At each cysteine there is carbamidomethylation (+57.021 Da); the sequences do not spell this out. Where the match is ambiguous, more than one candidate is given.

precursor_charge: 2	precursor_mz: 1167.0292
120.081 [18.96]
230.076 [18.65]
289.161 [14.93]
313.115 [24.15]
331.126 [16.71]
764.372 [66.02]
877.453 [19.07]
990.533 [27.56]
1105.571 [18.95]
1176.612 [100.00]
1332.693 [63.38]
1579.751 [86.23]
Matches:
#1 DNTFFESCGVADLITTCLGGR: confident, 99%
Mods: only the fixed ones
Molecular formula: C98H153N27O35S2
Calculated mass: 2332.0464 Da
Precursor error: -1.1 ppm
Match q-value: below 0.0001
Protein: Glycerol-3-phosphate dehydrogenase [NAD(+)] (LOC101253049, A0A3Q7F144)
Location: 265-285
Taxon: Solanum lycopersicum
Precursor neutral mass: 2332.044 Da
Order not shown by the fragments: D1-N2, F4-E6, S7-C8, G9-V10, T15-L18, G19-R21
Assignments:
120.081 [18.96] (imm F)
230.076 [18.65] (b2)
289.161 [14.93] (y3)
313.115 [24.15] (b3-H2O)
331.126 [16.71] (b3)
764.372 [66.02] (y7)
877.453 [19.07] (y8)
990.533 [27.56] (y9)
1105.571 [18.95] (y10)
1176.612 [100.00] (y11)
1332.693 [63.38] (y13)
1579.751 [86.23] (y15)

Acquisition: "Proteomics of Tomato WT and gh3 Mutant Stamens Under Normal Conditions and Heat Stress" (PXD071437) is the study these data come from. Sample origin: Solanum lycopersicum. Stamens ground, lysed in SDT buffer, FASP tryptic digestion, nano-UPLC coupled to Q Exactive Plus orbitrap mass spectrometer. Sample details: strain: Micro-Tom; material: stamens from 10 mm floral buds. Proteins were subjected to digestion with trypsin.